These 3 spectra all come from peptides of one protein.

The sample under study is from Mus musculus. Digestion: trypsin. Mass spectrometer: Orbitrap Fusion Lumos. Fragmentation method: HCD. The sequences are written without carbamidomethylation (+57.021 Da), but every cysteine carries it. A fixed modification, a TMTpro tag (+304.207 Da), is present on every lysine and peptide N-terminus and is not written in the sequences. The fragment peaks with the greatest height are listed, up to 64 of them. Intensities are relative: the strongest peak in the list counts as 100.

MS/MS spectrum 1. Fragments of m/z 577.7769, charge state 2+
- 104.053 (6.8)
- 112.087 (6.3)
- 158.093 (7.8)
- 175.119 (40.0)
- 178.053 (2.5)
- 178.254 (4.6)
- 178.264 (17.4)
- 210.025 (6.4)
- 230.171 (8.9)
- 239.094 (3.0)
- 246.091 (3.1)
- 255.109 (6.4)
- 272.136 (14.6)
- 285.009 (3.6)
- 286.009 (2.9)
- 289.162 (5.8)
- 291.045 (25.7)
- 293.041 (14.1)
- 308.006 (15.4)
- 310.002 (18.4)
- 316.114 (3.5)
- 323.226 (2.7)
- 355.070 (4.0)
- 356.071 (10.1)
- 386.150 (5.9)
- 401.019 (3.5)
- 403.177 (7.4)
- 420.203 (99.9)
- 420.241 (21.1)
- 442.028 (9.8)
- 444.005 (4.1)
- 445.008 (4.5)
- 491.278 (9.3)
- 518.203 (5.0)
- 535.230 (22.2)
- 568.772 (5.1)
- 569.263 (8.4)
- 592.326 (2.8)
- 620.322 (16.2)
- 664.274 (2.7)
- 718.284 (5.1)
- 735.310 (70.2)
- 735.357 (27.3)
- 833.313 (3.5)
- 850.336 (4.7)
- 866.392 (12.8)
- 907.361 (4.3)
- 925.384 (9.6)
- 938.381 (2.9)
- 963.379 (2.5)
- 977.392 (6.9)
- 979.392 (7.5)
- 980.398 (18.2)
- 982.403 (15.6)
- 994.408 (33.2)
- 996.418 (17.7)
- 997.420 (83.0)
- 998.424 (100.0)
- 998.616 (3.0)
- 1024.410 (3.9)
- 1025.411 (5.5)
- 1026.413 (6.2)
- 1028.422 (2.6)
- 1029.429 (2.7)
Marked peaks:
y(1): 175.119
y(2): 289.162
y(3): 420.203
y(4): 535.230
y(5): 664.274
y(6): 735.310
b(1): 420.241
b(2): 491.278
b(3): 620.322
b(5): 866.392
y(1)-NH3: 158.093
y(2)-NH3: 272.136
y(3)-NH3: 403.177
y(4)-NH3: 518.203
y(6)-NH3: 718.284
a(3): 592.326
parent-H2O(2+): 568.772
parent-NH3(2+): 569.263
internal-MN: 246.091
internal-AED: 316.114
imm. M: 104.053
imm. R-NH3: 112.087
Leading candidate: DAEDMNR
Certainty: 99%
Competing matches: none in contention

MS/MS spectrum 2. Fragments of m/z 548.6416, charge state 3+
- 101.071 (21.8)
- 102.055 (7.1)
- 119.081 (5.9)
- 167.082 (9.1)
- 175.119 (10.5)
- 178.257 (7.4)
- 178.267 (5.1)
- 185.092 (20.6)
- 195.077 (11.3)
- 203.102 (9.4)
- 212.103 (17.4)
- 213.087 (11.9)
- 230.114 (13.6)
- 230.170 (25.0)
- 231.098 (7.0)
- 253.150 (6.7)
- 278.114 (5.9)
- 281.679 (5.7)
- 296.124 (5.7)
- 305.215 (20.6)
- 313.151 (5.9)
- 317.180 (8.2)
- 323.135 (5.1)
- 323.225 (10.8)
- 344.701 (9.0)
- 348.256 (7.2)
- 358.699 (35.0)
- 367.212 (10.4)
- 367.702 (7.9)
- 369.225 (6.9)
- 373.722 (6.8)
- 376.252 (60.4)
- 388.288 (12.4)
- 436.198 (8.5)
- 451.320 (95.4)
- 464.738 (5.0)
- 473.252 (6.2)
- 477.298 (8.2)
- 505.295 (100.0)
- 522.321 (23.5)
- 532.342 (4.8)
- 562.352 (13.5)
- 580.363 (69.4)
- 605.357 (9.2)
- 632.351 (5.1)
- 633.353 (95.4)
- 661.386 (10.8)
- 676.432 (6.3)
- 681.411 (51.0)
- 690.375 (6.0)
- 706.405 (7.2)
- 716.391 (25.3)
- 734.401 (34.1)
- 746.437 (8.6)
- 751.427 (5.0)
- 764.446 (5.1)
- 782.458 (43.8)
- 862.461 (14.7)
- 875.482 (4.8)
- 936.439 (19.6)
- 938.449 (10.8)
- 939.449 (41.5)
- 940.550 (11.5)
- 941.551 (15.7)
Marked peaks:
y(1): 451.320
y(2): 580.363
y(3): 681.411
y(4): 782.458
b(1): 376.252
b(2): 505.295
b(3): 633.353
b(4): 734.401
b(5): 862.461
y(2)-H2O: 562.352
y(2)-H2O(2+): 281.679
y(4)-H2O: 764.446
b(4)-H2O: 716.391
a(1): 348.256
a(2): 477.298
a(3): 605.357
a(4): 706.405
internal-TT-H2O: 185.092
internal-TT: 203.102
internal-QT-H2O: 212.103
internal-TE-H2O: 213.087
internal-QT: 230.114
internal-TE: 231.098
imm. Q: 101.071
imm. E: 102.055
tag ion: 305.215
Leading candidate: AEQTQTTEK
Certainty: 99%
Competing matches: none in contention

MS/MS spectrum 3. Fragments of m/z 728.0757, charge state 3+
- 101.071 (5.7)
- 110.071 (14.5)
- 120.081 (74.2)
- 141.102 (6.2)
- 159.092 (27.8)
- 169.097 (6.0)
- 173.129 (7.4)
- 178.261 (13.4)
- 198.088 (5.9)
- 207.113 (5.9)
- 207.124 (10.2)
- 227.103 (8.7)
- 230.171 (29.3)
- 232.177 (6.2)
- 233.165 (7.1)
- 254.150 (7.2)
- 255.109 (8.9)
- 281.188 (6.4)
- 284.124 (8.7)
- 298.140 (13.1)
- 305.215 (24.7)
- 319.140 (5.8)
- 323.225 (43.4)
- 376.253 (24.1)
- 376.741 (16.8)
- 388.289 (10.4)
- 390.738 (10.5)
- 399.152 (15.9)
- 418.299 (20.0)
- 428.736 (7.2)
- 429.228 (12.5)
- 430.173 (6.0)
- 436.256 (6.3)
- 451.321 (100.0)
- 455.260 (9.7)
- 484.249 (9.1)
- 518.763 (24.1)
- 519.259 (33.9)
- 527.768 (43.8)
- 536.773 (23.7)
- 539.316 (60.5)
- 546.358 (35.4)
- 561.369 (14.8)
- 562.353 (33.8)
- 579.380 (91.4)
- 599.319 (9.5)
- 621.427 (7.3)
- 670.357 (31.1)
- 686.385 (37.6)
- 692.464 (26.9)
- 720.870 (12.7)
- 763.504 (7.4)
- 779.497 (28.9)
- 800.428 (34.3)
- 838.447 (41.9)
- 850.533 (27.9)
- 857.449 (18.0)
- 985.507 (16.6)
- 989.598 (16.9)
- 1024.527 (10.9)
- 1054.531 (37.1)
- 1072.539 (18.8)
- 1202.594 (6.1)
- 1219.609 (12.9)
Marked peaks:
y(1): 451.321
y(2): 579.380
y(3): 692.464
y(4): 779.497
y(5): 850.533
b(1): 376.253
b(2): 539.316
b(3): 686.385
b(4): 800.428
b(5): 857.449
b(6): 985.507
b(7): 1072.539
b(8): 1219.609
y(2)-H2O: 561.369
y(2)-NH3: 562.353
b(7)-H2O: 1054.531
internal-FNG: 319.140
imm. Q: 101.071
imm. F: 120.081
tag ion: 305.215
Leading candidate: AYFNGQSFIASIQK
Certainty: 99%
Competing matches: none in contention
Likely co-fragmented peptide: MYAPAWVAPEALQK/3 at m/z 728.41, with b(2) 599.319, b(3) 670.357, y(4) 763.504, b(5) 838.447, y(6) 989.598, b(6) 1024.527

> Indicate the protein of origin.
Laminin subunit alpha-4 (Lama4, P97927).